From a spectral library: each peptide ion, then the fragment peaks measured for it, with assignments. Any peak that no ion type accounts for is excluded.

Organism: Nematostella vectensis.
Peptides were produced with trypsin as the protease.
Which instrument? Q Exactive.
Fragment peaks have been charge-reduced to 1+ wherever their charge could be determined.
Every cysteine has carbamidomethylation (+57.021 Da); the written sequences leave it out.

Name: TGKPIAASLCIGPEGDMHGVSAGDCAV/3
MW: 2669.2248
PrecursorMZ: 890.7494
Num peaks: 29
189.123 42 y2
282.181 22 PIA internal
284.126 12 GPE internal
287.171 25 b3
302.099 13 EGD internal
333.084 12 GDC internal
349.153 20 y3
353.218 22 PIAA internal
361.153 11 SLC internal
404.124 13 AGDC internal
411.249 8 b9-H2O^2+
440.251 8 PIAAS internal
497.308 25 b5
500.267 24 b10^2+
568.343 33 b6
592.240 8 y6
639.381 48 b7
679.268 9 y7
726.415 40 b8
839.508 46 b9
946.958 8 b19^2+
996.491 32 b20^2+
999.529 100 b10
1112.613 60 b11
1169.630 40 b12
1275.501 11 y13
1501.599 45 y15
1558.620 32 y16
2322.079 88 b24
Chance of being right: 99%